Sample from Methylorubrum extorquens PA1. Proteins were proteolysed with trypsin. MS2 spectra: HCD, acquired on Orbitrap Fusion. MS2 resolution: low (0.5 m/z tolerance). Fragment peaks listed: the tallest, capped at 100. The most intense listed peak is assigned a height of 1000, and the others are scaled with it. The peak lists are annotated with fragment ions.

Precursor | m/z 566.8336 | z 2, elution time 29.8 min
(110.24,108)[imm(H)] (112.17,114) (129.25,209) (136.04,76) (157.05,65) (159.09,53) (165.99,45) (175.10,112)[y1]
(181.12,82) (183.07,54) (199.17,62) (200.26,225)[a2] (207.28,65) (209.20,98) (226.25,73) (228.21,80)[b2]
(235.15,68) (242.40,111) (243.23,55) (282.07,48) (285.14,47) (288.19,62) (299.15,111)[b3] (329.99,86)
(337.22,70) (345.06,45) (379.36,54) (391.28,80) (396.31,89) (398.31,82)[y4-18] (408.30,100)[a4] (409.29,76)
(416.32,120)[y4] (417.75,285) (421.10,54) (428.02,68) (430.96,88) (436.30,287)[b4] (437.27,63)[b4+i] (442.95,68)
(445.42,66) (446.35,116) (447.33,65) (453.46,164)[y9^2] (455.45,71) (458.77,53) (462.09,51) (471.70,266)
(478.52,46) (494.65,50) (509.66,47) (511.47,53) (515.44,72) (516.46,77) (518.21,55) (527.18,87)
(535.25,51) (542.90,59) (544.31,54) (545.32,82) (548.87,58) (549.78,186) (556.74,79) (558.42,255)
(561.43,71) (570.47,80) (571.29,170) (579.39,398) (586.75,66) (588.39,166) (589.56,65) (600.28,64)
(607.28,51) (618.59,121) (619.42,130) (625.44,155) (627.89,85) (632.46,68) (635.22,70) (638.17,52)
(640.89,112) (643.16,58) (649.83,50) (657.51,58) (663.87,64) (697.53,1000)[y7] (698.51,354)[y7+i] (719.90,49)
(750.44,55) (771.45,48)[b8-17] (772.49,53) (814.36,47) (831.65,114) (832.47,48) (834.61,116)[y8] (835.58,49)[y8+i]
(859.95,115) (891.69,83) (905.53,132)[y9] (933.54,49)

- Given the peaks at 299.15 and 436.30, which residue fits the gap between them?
  Peak-to-peak difference 137.15; matches histidine (H), residue mass 137.06.

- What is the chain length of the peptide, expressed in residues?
  The peptide is 11 residues long.

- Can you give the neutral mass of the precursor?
  From (m/z − 1.00728) × 2 we get 1131.653 Da.

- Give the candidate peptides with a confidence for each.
  NLAHPALAAVR
Certainty: 99%

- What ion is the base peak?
  The m/z 697.53 peak is y7, meaning the last 7 residues (PALAAVR), charge 1+.